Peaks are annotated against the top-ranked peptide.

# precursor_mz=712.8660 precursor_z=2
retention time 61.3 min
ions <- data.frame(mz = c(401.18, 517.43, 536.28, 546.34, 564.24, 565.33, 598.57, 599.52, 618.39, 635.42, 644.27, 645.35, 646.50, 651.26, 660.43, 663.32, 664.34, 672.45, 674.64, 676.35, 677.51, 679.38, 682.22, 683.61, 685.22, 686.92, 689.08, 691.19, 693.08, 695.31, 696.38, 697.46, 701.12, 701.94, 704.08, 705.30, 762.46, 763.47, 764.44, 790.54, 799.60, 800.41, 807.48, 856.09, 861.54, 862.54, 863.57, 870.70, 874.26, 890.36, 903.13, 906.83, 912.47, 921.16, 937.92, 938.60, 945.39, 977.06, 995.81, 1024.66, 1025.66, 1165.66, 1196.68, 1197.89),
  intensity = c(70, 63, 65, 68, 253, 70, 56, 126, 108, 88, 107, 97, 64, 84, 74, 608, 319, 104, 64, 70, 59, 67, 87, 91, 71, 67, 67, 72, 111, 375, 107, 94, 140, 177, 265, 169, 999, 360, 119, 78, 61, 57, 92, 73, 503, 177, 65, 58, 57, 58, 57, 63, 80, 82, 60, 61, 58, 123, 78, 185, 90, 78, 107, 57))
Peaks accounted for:
762.46 → y8
663.32 → b6
861.54 → y9
763.47 → y8 iso1
664.34 → b6 iso1
704.08 → precursor-H2O^2
564.24 → b5
1024.66 → y10
862.54 → y9 iso1
618.39 → y6
1196.68 → y12
807.48 → b8
1025.66 → y10 iso1
1165.66 → b12
401.18 → b4
565.33 → b5 iso1
546.34 → b5-H2O
536.28 → a5
517.43 → y5
890.36 → b9-H2O
Possible identities:
  DLGDYVGSTSGIIK | 99%
PTMs: none
Chemical formula: C62H101N15O23
Precursor mass error: -1.4 ppm
Share of listed intensity explained: 53%
Backbone bonds with an ion: 7 of 13
Protein: Quinolinate synthase (nadA, Q185P4)
Neutral mass: 1423.717 Da

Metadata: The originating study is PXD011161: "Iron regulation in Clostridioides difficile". Sample species: Clostridioides difficile 050-P50-2011. Recorded for this sample: material: cells (cytoplasmic proteome); genotype: wild type; treatment: low iron; dose: 0.2 µM iron; time: exponential growth phase; medium: Clostridium difficile minimal medium (CDMM). The digesting enzyme was trypsin. MS instrument: LTQ Orbitrap Elite | fragmentation: CID. Low-resolution MS/MS; allow 0.5 m/z on fragment masses.